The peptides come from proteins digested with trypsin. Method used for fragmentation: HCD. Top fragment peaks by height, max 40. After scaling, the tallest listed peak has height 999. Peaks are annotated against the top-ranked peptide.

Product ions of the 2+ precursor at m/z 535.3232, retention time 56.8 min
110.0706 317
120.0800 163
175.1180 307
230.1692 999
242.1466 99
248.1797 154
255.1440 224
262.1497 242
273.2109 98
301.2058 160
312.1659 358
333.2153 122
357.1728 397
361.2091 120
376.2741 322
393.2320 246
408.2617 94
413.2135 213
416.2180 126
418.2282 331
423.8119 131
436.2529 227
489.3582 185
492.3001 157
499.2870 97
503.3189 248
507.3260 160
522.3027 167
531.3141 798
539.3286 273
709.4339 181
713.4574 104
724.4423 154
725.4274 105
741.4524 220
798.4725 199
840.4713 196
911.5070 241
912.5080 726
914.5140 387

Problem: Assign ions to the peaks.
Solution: 175.1180 [y1], 230.1692 [cleaved tag], 255.1440 [y2-NH3], 312.1659 [y3-NH3], 333.2153 [a1], 361.2091 [b1], 418.2282 [b2], 503.3189 [a3], 522.3027 [y5-NH3], 531.3141 [b3], 539.3286 [y5], 709.4339 [y7], 713.4574 [a5], 741.4524 [b5], 798.4725 [b6]

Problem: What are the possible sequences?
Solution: [TMT6plex]-MGIPLGPR, probability 99%

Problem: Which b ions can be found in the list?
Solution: b1, b2, b3, b5 and b6.

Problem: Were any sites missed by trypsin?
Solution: Zero.